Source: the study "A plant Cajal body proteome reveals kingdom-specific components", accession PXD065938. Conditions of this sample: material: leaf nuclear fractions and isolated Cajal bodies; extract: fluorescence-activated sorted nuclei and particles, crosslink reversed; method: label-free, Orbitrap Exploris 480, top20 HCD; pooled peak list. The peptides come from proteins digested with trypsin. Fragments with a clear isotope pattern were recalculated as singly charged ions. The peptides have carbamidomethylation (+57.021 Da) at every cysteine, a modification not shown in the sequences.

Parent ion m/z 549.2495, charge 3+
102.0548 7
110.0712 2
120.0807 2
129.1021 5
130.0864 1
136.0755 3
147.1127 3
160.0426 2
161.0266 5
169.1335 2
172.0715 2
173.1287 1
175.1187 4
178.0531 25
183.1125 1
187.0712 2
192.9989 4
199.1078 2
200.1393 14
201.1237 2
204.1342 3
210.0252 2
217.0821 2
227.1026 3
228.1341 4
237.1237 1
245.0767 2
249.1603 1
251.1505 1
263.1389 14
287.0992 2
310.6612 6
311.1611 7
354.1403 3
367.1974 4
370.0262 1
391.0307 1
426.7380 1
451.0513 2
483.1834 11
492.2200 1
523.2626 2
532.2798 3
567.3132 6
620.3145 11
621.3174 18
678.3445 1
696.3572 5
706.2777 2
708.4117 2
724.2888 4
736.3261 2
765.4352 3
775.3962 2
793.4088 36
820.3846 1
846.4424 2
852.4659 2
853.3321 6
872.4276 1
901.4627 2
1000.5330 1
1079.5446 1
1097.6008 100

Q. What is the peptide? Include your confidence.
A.
  DTHEPSGEPESLYGK 0.99

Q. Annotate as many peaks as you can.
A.
- y7, 793.4088
- b4, 483.1834
- immonium E, 102.0548
- b8, 853.3321
- y5, 567.3132
- y6, 696.3572
- y1-18, 129.1021
- b7, 724.2888
- y3, 367.1974
- y1, 147.1127
- y2, 204.1342
- immonium Y, 136.0755
- b3, 354.1403
- immonium H, 110.0712
- b2, 217.0821
- b7-18, 706.2777
- y7-18, 775.3962
- y1-17, 130.0864
- y6-18, 678.3445

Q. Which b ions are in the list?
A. b2, b3, b4, b7 and b8.

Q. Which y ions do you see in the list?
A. y1, y2, y3, y5, y6 and y7.